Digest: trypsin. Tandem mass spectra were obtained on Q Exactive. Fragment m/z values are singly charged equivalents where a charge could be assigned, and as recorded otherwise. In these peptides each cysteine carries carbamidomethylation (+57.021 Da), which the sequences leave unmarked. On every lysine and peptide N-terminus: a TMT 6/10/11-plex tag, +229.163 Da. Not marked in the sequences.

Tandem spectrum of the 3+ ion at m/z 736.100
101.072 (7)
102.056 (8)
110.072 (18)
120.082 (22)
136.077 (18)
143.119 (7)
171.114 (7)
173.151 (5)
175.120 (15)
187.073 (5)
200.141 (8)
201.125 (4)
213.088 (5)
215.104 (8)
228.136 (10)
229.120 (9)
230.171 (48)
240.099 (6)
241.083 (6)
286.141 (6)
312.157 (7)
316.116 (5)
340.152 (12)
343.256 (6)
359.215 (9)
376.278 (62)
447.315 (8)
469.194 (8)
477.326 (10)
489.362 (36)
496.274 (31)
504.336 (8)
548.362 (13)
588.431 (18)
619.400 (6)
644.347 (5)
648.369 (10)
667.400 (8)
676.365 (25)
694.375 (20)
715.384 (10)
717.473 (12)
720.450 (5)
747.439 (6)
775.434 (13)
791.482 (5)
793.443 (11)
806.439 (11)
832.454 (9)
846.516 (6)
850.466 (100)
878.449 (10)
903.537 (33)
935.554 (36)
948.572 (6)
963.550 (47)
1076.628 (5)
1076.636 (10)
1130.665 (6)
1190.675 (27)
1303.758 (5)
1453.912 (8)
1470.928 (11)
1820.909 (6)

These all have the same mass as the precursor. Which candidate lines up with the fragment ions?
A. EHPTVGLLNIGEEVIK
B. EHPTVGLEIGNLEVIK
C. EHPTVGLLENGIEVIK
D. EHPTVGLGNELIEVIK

A
b and y ion matches: 16 for A, 10 for B, 12 for C and 10 for D.

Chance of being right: 0.99
Fragment annotation: 850.47 = b(6) | 376.28 = y(1) | 230.17 = tag ion | 963.55 = b(7) | 935.55 = a(7) | 489.36 = y(2) | 903.54 = y(6) | 496.27 = b(2) | 1190.68 = b(9) | 676.37 = b(4)-H2O | 694.38 = b(4) | 110.07 = H immonium | 588.43 = y(3) | 775.43 = b(5)-H2O | 717.47 = y(4) | 793.44 = b(5) | 228.14 = int(LN) | 832.45 = b(6)-H2O | 229.12 = int(EV) | 359.22 = b(1) | 200.14 = int(LN-CO) | 102.06 = E immonium | 143.12 = int(GL-CO) | 171.11 = int(GL) | 1130.67 = y(8) | 846.52 = y(5) | 316.12 = int(GEE) | 187.07 = int(GE) | 1303.76 = b(10) | 1076.63 = b(8) | 201.13 = int(TV)